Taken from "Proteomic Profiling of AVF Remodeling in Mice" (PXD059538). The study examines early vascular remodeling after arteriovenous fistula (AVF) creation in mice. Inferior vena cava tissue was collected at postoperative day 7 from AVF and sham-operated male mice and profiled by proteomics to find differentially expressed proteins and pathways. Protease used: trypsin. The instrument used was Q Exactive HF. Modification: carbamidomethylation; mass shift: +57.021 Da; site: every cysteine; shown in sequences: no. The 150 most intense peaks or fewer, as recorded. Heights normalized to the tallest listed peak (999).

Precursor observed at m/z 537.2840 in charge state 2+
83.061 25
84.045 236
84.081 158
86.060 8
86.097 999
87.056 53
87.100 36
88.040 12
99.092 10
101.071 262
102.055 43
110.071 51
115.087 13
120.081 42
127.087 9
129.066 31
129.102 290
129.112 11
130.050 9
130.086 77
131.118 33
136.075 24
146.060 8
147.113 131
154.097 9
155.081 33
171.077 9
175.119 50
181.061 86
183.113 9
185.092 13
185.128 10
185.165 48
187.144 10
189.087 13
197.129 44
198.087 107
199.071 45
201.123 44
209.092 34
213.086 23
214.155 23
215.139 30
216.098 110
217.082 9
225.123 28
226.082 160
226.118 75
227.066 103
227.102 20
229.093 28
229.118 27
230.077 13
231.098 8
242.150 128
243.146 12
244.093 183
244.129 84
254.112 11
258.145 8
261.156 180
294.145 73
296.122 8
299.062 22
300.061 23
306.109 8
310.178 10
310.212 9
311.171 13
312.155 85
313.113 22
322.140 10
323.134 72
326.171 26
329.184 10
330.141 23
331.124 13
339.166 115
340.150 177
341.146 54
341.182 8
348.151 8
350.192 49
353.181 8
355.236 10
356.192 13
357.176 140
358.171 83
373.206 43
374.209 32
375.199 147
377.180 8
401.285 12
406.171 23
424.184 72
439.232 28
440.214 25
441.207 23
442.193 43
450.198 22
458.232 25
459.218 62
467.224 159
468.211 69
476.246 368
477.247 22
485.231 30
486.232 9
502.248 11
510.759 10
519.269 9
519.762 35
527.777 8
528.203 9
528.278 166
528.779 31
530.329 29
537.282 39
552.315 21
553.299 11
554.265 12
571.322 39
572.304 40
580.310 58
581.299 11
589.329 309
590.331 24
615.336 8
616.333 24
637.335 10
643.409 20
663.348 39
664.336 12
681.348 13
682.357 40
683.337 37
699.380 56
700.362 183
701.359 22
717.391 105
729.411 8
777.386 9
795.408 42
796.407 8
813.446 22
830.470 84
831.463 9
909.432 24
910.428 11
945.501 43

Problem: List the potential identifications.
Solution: {"QDLQLTNNK": "99%"}

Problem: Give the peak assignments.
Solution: [(84.05, "imm Q-NH3"), (84.08, "imm K-NH3"), (86.10, "imm L/I"), (87.06, "imm N"), (87.10, "imm L/I iso1"), (88.04, "imm D"), (101.07, "a1+"), (129.10, "y1-H2O+"), (130.09, "y1-NH3+"), (147.11, "y1+"), (187.14, "int(LT-CO)"), (197.13, "int(LT-H2O)"), (201.12, "int(DL-CO)"), (214.16, "int(LQ-CO)"), (215.14, "int(LT)"), (216.10, "a2+"), (226.08, "b2-H2O+"), (227.07, "b2-NH3+"), (229.09, "int(NN)"), (229.12, "int(DL)"), (242.15, "int(LQ)"), (243.15, "y2-H2O+"), (244.09, "b2+"), (244.13, "y2-NH3+"), (261.16, "y2+"), (329.18, "a3+"), (330.14, "int(TNN)"), (339.17, "b3-H2O+"), (340.15, "b3-NH3+"), (350.19, "y6-H2O++"), (355.24, "int(LQL)"), (357.18, "b3+"), (358.17, "y3-NH3+"), (375.20, "y3+"), (458.23, "y4-H2O+"), (459.22, "y4-NH3+"), (467.22, "b4-H2O+"), (468.21, "b4-NH3+"), (476.25, "y4+"), (477.25, "y4+ iso1"), (485.23, "b4+"), (486.23, "b4+ iso1"), (528.28, "parent-H2O++"), (528.78, "parent-H2O++ iso1"), (537.28, "parent++"), (571.32, "y5-H2O+"), (572.30, "y5-NH3+"), (580.31, "b5-H2O+"), (581.30, "b5-NH3+"), (589.33, "y5+"), (590.33, "y5+ iso1"), (700.36, "y6-NH3+"), (701.36, "y6-NH3+ iso1"), (717.39, "y6+"), (795.41, "b7-H2O+"), (796.41, "b7-H2O+ iso1"), (813.45, "y7-NH3+"), (830.47, "y7+"), (945.50, "y8+")]

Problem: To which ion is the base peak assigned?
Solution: That's imm L/I at m/z 86.097, in other words the immonium ion of leucine or isoleucine.